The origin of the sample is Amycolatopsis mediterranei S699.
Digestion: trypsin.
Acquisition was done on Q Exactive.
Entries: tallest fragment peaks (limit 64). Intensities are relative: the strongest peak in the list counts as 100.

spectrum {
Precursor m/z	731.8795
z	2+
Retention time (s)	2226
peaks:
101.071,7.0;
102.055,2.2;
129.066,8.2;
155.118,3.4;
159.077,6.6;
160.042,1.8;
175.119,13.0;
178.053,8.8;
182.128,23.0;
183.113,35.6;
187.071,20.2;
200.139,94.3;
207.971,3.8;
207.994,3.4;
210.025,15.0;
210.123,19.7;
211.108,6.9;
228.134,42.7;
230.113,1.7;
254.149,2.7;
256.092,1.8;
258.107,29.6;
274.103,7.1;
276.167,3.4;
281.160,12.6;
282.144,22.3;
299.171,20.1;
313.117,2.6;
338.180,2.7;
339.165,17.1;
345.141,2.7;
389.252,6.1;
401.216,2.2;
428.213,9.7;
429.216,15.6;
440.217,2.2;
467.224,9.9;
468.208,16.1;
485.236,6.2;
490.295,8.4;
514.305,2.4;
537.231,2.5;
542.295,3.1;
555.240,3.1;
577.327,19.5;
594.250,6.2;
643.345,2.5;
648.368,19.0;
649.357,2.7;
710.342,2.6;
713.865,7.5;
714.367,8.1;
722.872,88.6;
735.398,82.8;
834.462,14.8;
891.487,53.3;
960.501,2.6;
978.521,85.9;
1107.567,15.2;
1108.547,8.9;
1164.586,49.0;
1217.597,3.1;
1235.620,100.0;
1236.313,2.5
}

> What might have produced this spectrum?
- QVAGESGVSASTLTR (99%)

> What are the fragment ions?
101.071 is a1, 102.055 is imm(E), 129.066 is int(AG), 159.077 is int(SA), 175.119 is y1, 187.071 is int(GE), 200.139 is a2, 210.123 is b2-H2O, 211.108 is b2-NH3, 228.134 is b2, 256.092 is int(GES-H2O), 258.107 is int(AGE), 274.103 is int(GES), 276.167 is y2, 281.160 is b3-H2O, 282.144 is b3-NH3, 299.171 is b3, 338.180 is b4-H2O, 339.165 is b4-NH3, 345.141 is int(AGES), 389.252 is y3, 467.224 is b5-H2O, 468.208 is b5-NH3, 485.236 is b5, 490.295 is y4, 555.240 is b6-NH3, 577.327 is y5, 648.368 is y6, 710.342 is b8-H2O, 722.872 is precursor-H2O^2, 735.398 is y7, 834.462 is y8, 891.487 is y9, 960.501 is y10-H2O, 978.521 is y10, 1107.567 is y11, 1164.586 is y12, 1235.620 is y13

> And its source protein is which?
XRE family transcriptional regulator (RAM_10885, A0A9R0NU28), residues 29 to 43.

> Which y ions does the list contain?
y1, y2, y3, y4, y5, y6, y7, y8, y9, y10, y11, y12 and y13.

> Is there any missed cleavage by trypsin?
It has none.

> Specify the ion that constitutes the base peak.
The peak at m/z 1235.620 is assigned to y13, which represents the last 13 residues (AGESGVSASTLTR), charge 1+.